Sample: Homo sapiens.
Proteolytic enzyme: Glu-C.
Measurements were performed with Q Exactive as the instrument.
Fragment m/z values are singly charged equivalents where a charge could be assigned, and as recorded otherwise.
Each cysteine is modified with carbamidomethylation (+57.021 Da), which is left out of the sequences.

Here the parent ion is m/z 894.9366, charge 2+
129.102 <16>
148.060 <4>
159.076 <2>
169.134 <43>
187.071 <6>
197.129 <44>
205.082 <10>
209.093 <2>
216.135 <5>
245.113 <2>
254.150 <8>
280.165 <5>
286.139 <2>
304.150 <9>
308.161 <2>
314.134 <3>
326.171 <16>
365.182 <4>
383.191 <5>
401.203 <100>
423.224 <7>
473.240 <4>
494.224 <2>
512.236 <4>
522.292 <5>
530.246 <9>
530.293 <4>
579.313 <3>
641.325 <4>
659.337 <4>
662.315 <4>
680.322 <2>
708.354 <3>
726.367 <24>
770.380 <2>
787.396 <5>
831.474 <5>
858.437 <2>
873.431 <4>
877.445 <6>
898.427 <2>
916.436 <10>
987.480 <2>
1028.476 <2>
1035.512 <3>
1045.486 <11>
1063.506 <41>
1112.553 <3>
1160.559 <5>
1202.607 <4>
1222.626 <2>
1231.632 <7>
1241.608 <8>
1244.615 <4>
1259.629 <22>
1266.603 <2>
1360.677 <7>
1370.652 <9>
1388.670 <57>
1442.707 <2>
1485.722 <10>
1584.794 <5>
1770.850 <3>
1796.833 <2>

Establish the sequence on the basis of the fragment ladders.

Taking the precursor at m/z 894.9366 with its charge of 2+, we get a neutral mass of 1787.859 Da.

Start at 19.018 (water plus a proton) and follow the y series from the C-terminus:
y1 148.060: +129.042 = E
y2 205.082: +57.022 = G
y3 304.150: +99.068 = V
y4 401.203: +97.053 = P
y5 530.246: +129.043 = E
y7 726.367: +196.121 = possibly P + V (order not shown)
y8 873.431: +147.064 = F
What is left from the last y ion to MH+: 915.43 = a gap, not read here

Start at 1.007 (a proton) and follow the b series from the N-terminus:
b? 187.071: +186.064 = possibly W, or A + D, or E + G (order not shown)
b? 530.293: +343.222 = a gap, not read here
b? 659.337: +129.044 = E
b? 787.396: +128.059 = Q
b? 916.436: +129.040 = E
b? 1063.506: +147.070 = F
b? 1160.559: +97.053 = P
b? 1259.629: +99.070 = V
b? 1388.670: +129.041 = E
b? 1485.722: +97.052 = P
b? 1584.794: +99.072 = V
Interval from the last b ion to the full peptide (MH+ less H2O): 186.06 = possibly W, or A + D, or E + G (order not shown)

Putting the steps together: {186.064}{343.222}EQEFPVEPVGE. This is not a full sequence.

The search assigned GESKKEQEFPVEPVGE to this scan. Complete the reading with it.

186.064 Da is GE, whose residues add up to 186.064.
343.222 Da is SKK, whose residues add up to 343.222.
The whole peptide comes to 1787.858 Da, against 1787.859 measured.

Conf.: high, 99%
Peaks accounted for: 401.20 -> y4, 1388.67 -> b12, 197.13 -> int PV, 169.13 -> int PV-CO, 1063.51 -> b9, 726.37 -> y7, 1259.63 -> b11, 326.17 -> int PVE, 1045.49 -> b9-H2O, 1485.72 -> b13, 916.44 -> b8, 205.08 -> y2, 304.15 -> y3, 530.25 -> y5, 1370.65 -> b12-H2O, 254.15 -> int PVG, 1241.61 -> b11-H2O, 423.22 -> int PVEP, 1360.68 -> a12, 1231.63 -> a11, 187.07 -> b2, 216.14 -> int SK, 787.40 -> b7, 383.19 -> y4-H2O, 1160.56 -> b10, 522.29 -> int PVEPV, 1584.79 -> b14, 659.34 -> b6, 148.06 -> y1, 512.24 -> y5-H2O, 873.43 -> y8, 473.24 -> int EFPV, 530.29 -> b5, 641.33 -> b6-H2O, 1035.51 -> a9, 708.35 -> y7-H2O, 579.31 -> int PVEPVG, 159.08 -> a2, 308.16 -> int PVE-H2O, 286.14 -> y3-H2O, 898.43 -> b8-H2O